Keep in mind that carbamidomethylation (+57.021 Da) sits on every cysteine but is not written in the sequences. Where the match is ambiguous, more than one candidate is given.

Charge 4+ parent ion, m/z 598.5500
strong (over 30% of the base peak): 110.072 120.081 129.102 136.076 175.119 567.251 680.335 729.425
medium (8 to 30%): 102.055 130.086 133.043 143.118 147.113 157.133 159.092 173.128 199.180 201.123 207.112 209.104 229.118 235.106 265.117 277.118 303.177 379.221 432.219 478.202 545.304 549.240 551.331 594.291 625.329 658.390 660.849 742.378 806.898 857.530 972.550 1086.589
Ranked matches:
  HAEASAIVEYAYNDKAILEQR (good)
Modified residues: none | Elemental formula: C105H163N29O35 | Matched intensity: 67% | Bond coverage: 15 of 20 | Measured neutral mass: 2390.171 Da | Order taken from the database: H1-A2, E3-A6, D14-K15
Peaks accounted for:
- immonium E, 102.055
- immonium H, 110.072
- immonium Y, 136.076
- y1, 175.119
- internal-VE-CO, 201.123
- internal-YA-CO, 207.112
- b2, 209.104
- internal-VE, 229.118
- internal-YA, 235.106
- y2, 303.177
- y3, 432.219
- b5-H2O, 478.202
- y4, 545.304
- b6-H2O, 549.240
- b6, 567.251
- parent-NH3⁴⁺, 594.291
- y10²⁺, 625.329
- y5, 658.390
- y11²⁺, 660.849
- b7, 680.335
- y6, 729.425
- y12²⁺, 742.378
- y13²⁺, 806.898
- y8, 972.550
- y9, 1086.589

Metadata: The sample originates from Homo sapiens. Sample conditions: material: peripheral blood mononuclear cells; treatment: inflammatory stimulation; extract: nuclear proteins; method: Q Exactive LC-MS/MS. The proteins had been digested by trypsin. For these spectra the fragmentation method was HCD.